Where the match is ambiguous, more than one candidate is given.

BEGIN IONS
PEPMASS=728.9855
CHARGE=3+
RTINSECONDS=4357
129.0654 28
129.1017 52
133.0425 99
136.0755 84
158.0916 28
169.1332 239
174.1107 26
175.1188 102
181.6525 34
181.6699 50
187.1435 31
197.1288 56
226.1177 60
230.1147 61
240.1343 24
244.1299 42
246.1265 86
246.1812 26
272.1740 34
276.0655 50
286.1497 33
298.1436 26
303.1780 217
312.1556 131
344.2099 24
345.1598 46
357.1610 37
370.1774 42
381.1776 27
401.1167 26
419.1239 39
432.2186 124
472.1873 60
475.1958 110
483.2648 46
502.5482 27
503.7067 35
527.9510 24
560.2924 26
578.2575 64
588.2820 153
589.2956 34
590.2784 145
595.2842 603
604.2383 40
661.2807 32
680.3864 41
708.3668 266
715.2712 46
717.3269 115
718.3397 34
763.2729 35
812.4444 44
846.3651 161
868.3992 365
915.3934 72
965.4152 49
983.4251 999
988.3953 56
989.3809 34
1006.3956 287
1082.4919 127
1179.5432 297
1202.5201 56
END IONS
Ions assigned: 175.1188 y1+ +R | 303.1780 y3+ +GA | 432.2186 y4+ +E | 595.2842 y5+ +Y | 298.1436 y5++ | 708.3668 y6+ +I | 868.3992 y7+ +C[Carbamidomethyl] | 983.4251 y8+ +D | 1082.4919 y9+ +V | 1179.5432 y10+ +P | 590.2784 y10++ | 244.1299 b2+ +DK | 475.1958 b4+ +AC[Carbamidomethyl] | 588.2820 b5+ +I | 717.3269 b6+ +E | 846.3651 b7+ +E | 1006.3956 b8+ +C[Carbamidomethyl] | 503.7067 b8++ | 1202.5201 b10+ +PV | 158.0916 y1-NH3+ | 286.1497 y3-NH3+ | 578.2575 y5-NH3+ | 965.4152 y8-H2O+ | 661.2807 y11-H2O++ | 226.1177 b2-H2O+ | 988.3953 b8-H2O+ | 989.3809 b8-NH3+ | 129.0654 GA internal | 169.1332 PV-CO internal | 197.1288 PV internal | 276.0655 DC[Carbamidomethyl] internal | 312.1556 PVD internal | 345.1598 AC[Carbamidomethyl]I internal | 357.1610 C[Carbamidomethyl]PV internal | 419.1239 EEC[Carbamidomethyl] internal | 472.1873 C[Carbamidomethyl]PVD internal | 133.0425 imm C(cam) | 136.0755 imm Y
Assignment: DKAC[Carbamidomethyl]IEEC[Carbamidomethyl]PVDC[Carbamidomethyl]IYEGAR
Estimated confidence: 98%
Modifications: carbamidomethylation on C4, carbamidomethylation on C8 and carbamidomethylation on C12 | Molecular formula: C89H141N25O33S3 | Calculated mass: 2183.9286 Da | Intensity explained: 84% | Bond coverage: 14 of 17 | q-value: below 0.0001 | Protein: Ferredoxin (fdxC, O50433) | Organism: Mycobacterium tuberculosis | Precursor neutral mass: 2183.935 Da

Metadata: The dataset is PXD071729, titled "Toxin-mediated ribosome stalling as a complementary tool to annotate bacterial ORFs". The sample material stems from Mycobacterium tuberculosis H37Rv. Protein cleavage by trypsin. For these measurements the instrument was Orbitrap Eclipse.